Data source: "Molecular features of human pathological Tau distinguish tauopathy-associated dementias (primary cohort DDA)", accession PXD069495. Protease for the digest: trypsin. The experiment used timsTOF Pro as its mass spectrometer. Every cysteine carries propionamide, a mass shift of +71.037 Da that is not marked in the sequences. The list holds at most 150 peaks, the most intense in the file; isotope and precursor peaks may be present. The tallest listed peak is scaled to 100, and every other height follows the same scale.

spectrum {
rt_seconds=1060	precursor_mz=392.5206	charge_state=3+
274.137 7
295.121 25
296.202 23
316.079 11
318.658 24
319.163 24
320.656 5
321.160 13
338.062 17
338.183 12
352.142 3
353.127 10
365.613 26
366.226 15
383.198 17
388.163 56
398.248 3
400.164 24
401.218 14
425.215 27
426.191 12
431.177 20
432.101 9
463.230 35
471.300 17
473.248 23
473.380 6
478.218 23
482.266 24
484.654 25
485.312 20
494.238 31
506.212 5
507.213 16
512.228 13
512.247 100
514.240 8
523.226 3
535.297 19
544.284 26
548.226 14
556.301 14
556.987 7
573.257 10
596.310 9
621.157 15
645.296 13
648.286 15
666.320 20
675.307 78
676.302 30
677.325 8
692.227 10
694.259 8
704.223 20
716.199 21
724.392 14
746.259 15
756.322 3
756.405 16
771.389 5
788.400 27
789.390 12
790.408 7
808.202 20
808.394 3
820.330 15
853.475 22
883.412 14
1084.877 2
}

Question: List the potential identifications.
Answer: {"YSHIYSSYR": "confident, 99%"}

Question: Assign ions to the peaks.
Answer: 321.160 y2-NH3, 338.183 y2, 388.163 b3, 425.215 y3, 463.230 y7^2+, 494.238 y4-H2O, 512.247 y4, 675.307 y5, 788.400 y6

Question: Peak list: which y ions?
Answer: y2, y3, y4, y5, y6 and y7.